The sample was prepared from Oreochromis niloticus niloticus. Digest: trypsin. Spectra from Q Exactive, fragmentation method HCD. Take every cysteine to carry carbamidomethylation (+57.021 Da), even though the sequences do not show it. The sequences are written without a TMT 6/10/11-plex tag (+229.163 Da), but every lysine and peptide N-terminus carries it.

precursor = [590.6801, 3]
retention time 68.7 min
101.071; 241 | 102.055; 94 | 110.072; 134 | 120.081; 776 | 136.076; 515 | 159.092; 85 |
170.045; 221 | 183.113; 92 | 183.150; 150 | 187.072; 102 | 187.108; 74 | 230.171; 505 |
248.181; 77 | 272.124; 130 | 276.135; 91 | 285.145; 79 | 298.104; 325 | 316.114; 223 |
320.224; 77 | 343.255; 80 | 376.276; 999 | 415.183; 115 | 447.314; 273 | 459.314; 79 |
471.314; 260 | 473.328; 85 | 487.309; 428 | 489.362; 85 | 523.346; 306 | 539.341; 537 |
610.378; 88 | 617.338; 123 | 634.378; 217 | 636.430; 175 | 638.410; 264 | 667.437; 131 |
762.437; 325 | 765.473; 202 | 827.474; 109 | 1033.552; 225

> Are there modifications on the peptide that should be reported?
Nope.

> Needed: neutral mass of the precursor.
By the relation M = (m/z − 1.00728) × 3, M is 1769.018 Da.

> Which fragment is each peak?
376.276 y1, 539.341 y2, 638.410 y3, 487.309 b3, 634.378 b4, 762.437 b5, 1033.552 b8, 459.314 a3, 272.124 int VGD, 276.135 int FQ, 101.071 Q immonium, 120.081 F immonium, 136.076 Y immonium, 230.171 whole tag

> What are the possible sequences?
  TGVFQVGDVVYK	firm, 99%

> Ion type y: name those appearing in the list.
y1, y2 and y3.

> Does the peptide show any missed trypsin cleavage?
Zero missed sites.

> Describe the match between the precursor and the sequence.
The calculated m/z equals 590.6782; accordingly, the error equals +3.1 ppm.

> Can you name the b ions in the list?
b3, b4, b5 and b8.